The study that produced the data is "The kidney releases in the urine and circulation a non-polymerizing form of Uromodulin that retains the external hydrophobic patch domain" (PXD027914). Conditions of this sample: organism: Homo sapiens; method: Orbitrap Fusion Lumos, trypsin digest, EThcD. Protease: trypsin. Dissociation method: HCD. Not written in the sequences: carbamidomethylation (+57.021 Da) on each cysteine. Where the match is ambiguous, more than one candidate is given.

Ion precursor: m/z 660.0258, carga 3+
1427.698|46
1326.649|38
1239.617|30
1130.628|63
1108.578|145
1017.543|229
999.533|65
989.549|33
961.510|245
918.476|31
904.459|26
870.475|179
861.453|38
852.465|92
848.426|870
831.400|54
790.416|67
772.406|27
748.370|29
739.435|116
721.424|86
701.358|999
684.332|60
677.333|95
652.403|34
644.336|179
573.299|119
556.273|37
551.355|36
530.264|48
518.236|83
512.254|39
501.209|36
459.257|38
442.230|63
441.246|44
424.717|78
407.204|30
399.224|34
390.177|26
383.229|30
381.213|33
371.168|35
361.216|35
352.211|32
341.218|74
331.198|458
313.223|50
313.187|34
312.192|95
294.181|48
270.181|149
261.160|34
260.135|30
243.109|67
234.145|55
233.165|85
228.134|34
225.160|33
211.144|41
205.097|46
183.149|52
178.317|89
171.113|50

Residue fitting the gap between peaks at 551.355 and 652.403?
For a gap of 101.048, the match is threonine (T), with residue mass 101.048.

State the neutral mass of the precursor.
The value is 1977.056 Da, the product of (m/z − 1.00728) and 3.

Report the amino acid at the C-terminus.
That is lysine (K).

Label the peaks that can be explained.
234.145 -> y2, 331.198 -> y3, 459.257 -> y4, 573.299 -> y5, 644.336 -> y6, 701.358 -> y7, 848.426 -> y8, 424.717 -> y8++, 961.510 -> y9, 1108.578 -> y10, 1239.617 -> y11, 1326.649 -> y12, 1427.698 -> y13, 171.113 -> b2, 270.181 -> b3, 341.218 -> b4, 551.355 -> b6, 652.403 -> b7, 739.435 -> b8, 870.475 -> b9, 1017.543 -> b10, 1130.628 -> b11, 313.187 -> y3-H2O, 441.246 -> y4-H2O, 442.230 -> y4-NH3, 556.273 -> y5-NH3, 684.332 -> y7-NH3, 831.400 -> y8-NH3, 721.424 -> b8-H2O, 852.465 -> b9-H2O, 999.533 -> b10-H2O, 313.223 -> a4, 989.549 -> a10, 183.149 -> int PL-CO, 205.097 -> int FG, 211.144 -> int PL, 228.134 -> int GVA, 233.165 -> int FL-CO, 243.109 -> int NQ, 261.160 -> int FL, 294.181 -> int PLT-H2O, 312.192 -> int PLT, 371.168 -> int GANQ, 383.229 -> int APLT, 390.177 -> int FGAN, 399.224 -> int PLTS, 530.264 -> int PLTSM, 677.333 -> int PLTSMF

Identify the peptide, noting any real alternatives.
LGVAPLTSMFLFGANQPSK
Probability correct: 0.90
Alternative assignments: nothing close

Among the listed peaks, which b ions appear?
b2, b3, b4, b6, b7, b8, b9, b10 and b11.

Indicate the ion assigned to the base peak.
Ion y7 is the peak at m/z 701.358: the last 7 residues (GANQPSK), charge 1+.

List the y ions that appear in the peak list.
y2, y3, y4, y5, y6, y7, y8, y9, y10, y11, y12 and y13.

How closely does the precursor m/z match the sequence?
The calculated value is m/z 660.0204, and the resulting error is +8.2 ppm.